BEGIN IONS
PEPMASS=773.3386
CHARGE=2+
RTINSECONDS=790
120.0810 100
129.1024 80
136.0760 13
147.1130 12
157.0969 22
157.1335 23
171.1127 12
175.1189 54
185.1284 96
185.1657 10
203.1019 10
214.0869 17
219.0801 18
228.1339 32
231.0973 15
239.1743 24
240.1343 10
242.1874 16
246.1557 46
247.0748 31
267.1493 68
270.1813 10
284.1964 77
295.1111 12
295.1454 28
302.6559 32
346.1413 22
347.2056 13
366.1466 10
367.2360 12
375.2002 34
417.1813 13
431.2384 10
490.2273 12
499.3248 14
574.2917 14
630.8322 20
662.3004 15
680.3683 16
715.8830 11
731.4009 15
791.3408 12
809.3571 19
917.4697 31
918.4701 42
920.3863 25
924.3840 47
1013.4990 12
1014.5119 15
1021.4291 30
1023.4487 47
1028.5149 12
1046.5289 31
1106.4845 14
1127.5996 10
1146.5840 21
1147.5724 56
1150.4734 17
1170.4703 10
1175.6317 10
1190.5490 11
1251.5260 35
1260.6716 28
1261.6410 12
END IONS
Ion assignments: y1 +R 175.1189 | y5 662.3004 | y6 +E 791.3408 | y7 +E 920.3863 | y8 +T 1021.4291 | y9 +E 1150.4734 | y10 +T 1251.5260 | b2 +FF 295.1454 | a2 267.1493 | imm. F 120.0810
Peptide: FFTETEENNQMR
ID confidence: 99%
Chemical formula: C65H96N18O24S
Matched intensity: 23%
Cleavages seen: 7 of 11
Protein match: Serine/threonine-protein phosphatase (LOC100823467, I1HQK2)
Location: 282-293

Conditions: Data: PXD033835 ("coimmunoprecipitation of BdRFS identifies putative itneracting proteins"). organism=Brachypodium distachyon. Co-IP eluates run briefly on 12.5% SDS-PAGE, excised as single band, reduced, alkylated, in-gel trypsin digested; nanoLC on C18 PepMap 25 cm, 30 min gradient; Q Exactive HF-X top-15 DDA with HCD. The sample: material: leaf; health: healthy; extract: co-immunoprecipitation eluate, in-gel trypsin digest. Digestion enzyme: trypsin. Fragmentation type: HCD.